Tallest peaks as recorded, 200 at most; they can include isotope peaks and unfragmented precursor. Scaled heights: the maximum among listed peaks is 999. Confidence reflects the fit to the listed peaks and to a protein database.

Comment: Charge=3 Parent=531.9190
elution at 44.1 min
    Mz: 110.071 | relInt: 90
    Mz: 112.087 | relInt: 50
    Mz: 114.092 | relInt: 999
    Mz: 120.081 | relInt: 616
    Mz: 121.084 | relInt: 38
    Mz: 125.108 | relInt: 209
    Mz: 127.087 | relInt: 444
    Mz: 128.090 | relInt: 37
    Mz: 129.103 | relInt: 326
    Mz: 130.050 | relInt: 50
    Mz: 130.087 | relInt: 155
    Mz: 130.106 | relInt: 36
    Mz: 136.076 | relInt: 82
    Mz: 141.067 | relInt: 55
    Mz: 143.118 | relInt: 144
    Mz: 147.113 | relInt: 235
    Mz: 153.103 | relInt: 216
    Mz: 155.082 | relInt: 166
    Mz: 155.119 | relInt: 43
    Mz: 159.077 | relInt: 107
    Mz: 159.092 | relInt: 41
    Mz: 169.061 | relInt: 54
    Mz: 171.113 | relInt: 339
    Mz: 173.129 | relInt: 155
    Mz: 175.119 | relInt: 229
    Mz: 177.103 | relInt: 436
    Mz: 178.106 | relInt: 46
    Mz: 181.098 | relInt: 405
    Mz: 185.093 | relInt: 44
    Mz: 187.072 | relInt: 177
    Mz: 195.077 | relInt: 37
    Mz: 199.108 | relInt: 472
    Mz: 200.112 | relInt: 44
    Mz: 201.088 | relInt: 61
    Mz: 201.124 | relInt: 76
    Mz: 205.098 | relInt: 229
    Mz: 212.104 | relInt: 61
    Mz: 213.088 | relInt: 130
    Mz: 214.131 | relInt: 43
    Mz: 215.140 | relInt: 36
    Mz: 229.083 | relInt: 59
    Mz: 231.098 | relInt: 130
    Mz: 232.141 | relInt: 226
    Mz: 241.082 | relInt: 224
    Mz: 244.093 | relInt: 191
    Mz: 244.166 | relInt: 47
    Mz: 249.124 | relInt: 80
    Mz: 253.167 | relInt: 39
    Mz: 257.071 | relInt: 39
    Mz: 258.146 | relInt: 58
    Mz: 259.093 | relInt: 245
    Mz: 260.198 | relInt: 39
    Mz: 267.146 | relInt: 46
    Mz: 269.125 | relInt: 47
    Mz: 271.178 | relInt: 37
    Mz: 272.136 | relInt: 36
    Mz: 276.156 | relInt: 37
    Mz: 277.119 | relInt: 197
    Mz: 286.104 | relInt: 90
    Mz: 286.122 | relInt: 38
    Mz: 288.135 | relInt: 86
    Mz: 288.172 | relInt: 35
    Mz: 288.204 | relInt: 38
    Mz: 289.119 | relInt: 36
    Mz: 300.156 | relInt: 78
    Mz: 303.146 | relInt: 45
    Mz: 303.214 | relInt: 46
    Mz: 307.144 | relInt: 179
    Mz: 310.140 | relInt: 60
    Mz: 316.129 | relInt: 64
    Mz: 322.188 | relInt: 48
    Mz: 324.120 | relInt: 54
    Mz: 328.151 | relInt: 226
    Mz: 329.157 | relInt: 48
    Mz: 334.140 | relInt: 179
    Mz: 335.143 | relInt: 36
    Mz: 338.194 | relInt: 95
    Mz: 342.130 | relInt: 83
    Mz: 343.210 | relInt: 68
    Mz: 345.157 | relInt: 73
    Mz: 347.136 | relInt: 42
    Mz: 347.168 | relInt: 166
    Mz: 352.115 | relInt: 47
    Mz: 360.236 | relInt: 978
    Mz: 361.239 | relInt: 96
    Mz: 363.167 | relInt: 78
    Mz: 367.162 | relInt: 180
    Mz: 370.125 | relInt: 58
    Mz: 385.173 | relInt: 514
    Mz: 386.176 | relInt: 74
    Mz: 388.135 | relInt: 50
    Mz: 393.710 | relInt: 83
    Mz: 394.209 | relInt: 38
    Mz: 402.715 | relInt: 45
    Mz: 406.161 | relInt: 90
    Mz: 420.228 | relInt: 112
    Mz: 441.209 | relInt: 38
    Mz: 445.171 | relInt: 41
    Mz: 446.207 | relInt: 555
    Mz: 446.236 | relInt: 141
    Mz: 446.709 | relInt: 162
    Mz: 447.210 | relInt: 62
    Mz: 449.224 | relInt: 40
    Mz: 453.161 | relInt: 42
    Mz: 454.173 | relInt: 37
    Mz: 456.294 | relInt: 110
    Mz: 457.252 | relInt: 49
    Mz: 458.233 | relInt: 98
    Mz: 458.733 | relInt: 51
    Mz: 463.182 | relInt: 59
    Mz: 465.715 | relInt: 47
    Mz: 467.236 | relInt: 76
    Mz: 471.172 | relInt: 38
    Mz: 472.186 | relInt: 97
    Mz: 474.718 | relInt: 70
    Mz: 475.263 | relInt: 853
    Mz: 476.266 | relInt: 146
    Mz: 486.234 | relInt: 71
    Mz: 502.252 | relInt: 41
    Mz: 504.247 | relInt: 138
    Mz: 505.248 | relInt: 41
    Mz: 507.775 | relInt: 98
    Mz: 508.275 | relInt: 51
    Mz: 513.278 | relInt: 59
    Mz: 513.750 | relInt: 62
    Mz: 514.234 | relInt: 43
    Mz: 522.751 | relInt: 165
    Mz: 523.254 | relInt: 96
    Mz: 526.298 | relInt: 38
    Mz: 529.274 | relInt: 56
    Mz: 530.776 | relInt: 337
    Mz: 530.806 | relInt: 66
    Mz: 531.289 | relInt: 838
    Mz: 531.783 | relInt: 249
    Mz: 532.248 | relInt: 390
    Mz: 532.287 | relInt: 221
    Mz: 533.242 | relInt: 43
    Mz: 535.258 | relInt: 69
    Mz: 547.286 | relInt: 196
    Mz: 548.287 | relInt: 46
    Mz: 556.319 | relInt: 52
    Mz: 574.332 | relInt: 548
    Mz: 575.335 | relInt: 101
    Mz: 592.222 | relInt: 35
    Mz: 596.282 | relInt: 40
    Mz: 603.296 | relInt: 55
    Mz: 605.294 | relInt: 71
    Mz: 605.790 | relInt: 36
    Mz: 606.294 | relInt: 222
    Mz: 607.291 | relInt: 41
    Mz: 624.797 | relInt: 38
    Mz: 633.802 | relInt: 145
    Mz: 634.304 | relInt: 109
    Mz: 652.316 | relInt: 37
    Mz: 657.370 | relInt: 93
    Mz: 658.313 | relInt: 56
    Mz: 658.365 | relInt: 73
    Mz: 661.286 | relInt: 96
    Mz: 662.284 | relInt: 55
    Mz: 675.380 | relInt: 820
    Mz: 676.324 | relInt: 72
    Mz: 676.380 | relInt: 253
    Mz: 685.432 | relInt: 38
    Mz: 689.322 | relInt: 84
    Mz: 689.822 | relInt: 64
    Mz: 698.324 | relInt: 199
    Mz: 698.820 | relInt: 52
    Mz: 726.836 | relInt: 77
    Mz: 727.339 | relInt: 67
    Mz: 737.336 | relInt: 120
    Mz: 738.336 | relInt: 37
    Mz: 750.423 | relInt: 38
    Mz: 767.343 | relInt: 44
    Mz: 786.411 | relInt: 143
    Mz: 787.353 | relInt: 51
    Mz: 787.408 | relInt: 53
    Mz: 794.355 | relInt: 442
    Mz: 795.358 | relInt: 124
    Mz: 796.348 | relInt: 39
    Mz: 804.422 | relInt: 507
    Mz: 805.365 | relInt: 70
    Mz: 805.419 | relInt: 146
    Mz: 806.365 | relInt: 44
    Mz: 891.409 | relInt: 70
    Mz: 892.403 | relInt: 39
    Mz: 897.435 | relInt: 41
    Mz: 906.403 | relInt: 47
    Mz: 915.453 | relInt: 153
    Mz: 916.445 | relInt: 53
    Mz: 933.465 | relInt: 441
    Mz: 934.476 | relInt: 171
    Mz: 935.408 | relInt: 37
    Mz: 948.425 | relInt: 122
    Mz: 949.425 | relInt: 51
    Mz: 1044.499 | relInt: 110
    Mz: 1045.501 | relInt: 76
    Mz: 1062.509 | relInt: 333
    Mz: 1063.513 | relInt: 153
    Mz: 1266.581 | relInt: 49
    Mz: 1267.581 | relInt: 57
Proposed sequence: (ac)-VGEGFEEETVDGRK
Confidence: very strong
Modifications: acetylation on the N-terminus
Molecular formula: C67H104N18O27
Calculated monoisotopic mass: 1592.7318 Da
Mass error: +2.1 ppm
Source protein: Cellular retinoic acid-binding protein 1 (CRABP1, P29762)
Position in protein: 68-81
Protein's organism: Homo sapiens
Neutral mass: 1592.735 Da
Fragment annotation: 147.113 y1; 303.214 y2; 360.236 y3; 475.263 y4; 574.332 y5; 675.380 y6; 338.194 y6²⁺; 804.422 y7; 402.715 y7²⁺; 933.465 y8; 467.236 y8²⁺; 1062.509 y9; 605.294 y10²⁺; 633.802 y11²⁺; 698.324 y12²⁺; 726.836 y13²⁺; 199.108 b2; 328.151 b3; 385.173 b4; 661.286 b6; 129.103 y1-H2O; 130.087 y1-NH3; 343.210 y3-NH3; 457.252 y4-H2O; 458.233 y4-NH3; 556.319 y5-H2O; 657.370 y6-H2O; 786.411 y7-H2O; 393.710 y7-H2O²⁺; 915.453 y8-H2O; 1044.499 y9-H2O; 522.751 y9-H2O²⁺; 596.282 y10-H2O²⁺; 624.797 y11-H2O²⁺; 689.322 y12-H2O²⁺; 181.098 b2-H2O; 310.140 b3-H2O; 367.162 b4-H2O; 514.234 b5-H2O; 114.092 a1; 171.113 a2; 300.156 a3; 159.077 internal-GE-CO; 169.061 internal-GE-H2O; 173.129 internal-TV-CO; 177.103 internal-GF-CO; 187.072 internal-GE; 201.124 internal-TV; 205.098 internal-GF; 213.088 internal-ET-H2O; 214.131 internal-GR; 231.098 internal-ET; 241.082 internal-EE-H2O; 244.093 internal-GEG; 249.124 internal-FE-CO; 259.093 internal-EE; 277.119 internal-FE; 316.129 internal-EGF-H2O; 329.157 internal-DGR; 334.140 internal-EGF; 370.125 internal-EEE-H2O; 388.135 internal-EEE; 406.161 internal-FEE; 463.182 internal-EGFE; 112.087 Imm-R-NH3; 120.081 Imm-F; 121.084 Imm-F M+1; 130.106 y1-H2O M+1; 178.106 internal-GF-CO M+1; 200.112 b2 M+1; 335.143 internal-EGF M+1; 361.239 y3 M+1; 386.176 b4 M+1; 394.209 y7-H2O²⁺ M+1; 476.266 y4 M+1; 523.254 y9-H2O²⁺ M+1; 575.335 y5 M+1; 605.790 y10²⁺ M+1; 634.304 y11²⁺ M+1; 662.284 b6 M+1; 676.380 y6 M+1; 689.822 y12-H2O²⁺ M+1; 698.820 y12²⁺ M+1; 727.339 y13²⁺ M+1; 787.408 y7-H2O M+1; 805.419 y7 M+1; 934.476 y8 M+1; 1045.501 y9-H2O M+1; 1063.513 y9 M+1

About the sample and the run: The sample was prepared from Homo sapiens. Sample details: clinical group: histologically normal; time: adult; material: retina; extract: SDS-PAGE gel protein fractionation; method: gel fractionation, LTQ Orbitrap Elite; fraction: 22. The digest was prepared with trypsin. Fragmentation technique: HCD.